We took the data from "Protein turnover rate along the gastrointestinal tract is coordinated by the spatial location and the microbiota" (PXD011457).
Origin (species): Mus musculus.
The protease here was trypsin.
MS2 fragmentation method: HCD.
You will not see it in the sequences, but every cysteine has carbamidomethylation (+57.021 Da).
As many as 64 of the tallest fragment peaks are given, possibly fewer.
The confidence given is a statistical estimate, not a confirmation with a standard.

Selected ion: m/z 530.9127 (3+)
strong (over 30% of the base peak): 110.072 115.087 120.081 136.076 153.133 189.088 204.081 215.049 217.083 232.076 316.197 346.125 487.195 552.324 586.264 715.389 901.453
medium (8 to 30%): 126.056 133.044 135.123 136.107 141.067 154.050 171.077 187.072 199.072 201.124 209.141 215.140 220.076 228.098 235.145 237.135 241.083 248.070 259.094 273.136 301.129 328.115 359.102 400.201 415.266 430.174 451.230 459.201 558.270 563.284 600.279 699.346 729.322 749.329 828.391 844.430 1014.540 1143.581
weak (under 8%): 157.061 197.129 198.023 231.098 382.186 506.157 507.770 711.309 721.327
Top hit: ACSEELGEYHVYK[Label:13C(6)] (confidence 99%)
Monoisotopic mass: 1589.7127 Da
Precursor mass error: +2.2 ppm
Backbone bonds with an ion: 10 of 12
Protein match: Pancreatic secretory granule membrane major glycoprotein GP2 (Gp2, Q9D733)
Residues: 150-162
Neutral mass: 1589.716 Da
Annotated peaks:
153.133 y1 +K[Label:13C(6)]
316.197 y2 +Y
415.266 y3 +V
552.324 y4 +H
715.389 y5 +Y
844.430 y6 +E
901.453 y7 +G
451.230 y7++
1014.540 y8 +L
507.770 y8++
1143.581 y9 +E
232.076 b2 +AC
135.123 y1-H2O
136.107 y1-NH3
563.284 y9-H2O++
204.081 a2
328.115 int SEE-H2O
346.125 int SEE
400.201 int YHV
430.174 int EYH
487.195 int GEYH
506.157 int CSEE
110.072 immonium H
133.044 immonium C(cam)
136.076 immonium Y